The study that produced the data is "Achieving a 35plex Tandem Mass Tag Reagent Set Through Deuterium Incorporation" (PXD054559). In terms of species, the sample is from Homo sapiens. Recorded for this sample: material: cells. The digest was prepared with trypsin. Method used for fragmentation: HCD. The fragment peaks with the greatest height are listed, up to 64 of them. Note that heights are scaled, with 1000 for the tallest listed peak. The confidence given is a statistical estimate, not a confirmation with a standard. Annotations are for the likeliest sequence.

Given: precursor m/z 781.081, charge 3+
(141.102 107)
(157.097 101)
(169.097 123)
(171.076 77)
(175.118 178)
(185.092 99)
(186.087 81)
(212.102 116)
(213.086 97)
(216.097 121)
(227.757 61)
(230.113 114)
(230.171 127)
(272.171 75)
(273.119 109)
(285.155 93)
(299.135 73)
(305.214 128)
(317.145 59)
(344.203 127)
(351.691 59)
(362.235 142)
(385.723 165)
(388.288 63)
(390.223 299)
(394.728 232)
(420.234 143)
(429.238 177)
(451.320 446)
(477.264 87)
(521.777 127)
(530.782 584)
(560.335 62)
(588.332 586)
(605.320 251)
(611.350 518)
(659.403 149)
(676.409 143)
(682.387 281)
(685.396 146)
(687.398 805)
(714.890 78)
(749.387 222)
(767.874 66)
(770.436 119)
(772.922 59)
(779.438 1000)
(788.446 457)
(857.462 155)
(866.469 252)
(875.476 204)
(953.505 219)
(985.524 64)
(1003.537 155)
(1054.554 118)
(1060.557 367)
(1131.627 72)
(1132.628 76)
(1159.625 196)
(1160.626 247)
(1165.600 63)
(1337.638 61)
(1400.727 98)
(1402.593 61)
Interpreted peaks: {"y4": 779.438, "b4": 687.398, "b3": 588.332, "y2": 611.350, "b5": 788.446, "y1": 451.320, "b8": 1060.557, "y4++": 390.223, "y3": 682.387, "y5": 866.469, "b9 13C": 1160.626, "y6": 953.505, "b6": 875.476, "b9": 1159.625, "b7": 1003.537, "b6-H2O": 857.462, "a4": 659.403, "b1": 362.235, "cleaved tag": 305.214, "PA internal": 169.097, "SQ internal": 216.097, "b5-H2O": 770.436, "y7": 1054.554, "QT-H2O internal": 212.102, "QT internal": 230.113, "SQG internal": 273.119, "PA-CO internal": 141.102, "GV internal": 157.097, "SP internal": 185.092, "QGV internal": 285.155, "QG internal": 186.087, "a9 13C": 1132.628, "TSQ-H2O internal": 299.135, "a9": 1131.627, "b7-H2O": 985.524, "a3": 560.335, "TSQ internal": 317.145}
Sequence: (tmtpro)-GPEVTSQGVQTSSPAC(cam)K(tmtpro) (prob. 0.99)
PTMs: a TMTpro tag on the N-terminus, carbamidomethylation on C16 and a TMTpro tag on K17
Chemical formula: C86[13C]14H167N23[15N]4O34S
Calculated mass: 2340.2241 Da
Share of listed intensity explained: 70%
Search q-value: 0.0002
Source protein: Ataxin-2 (ATXN2, Q99700)
Position in protein: 877-893
Precursor neutral mass: 2340.221 Da
Stretches of unproven order: P2-E3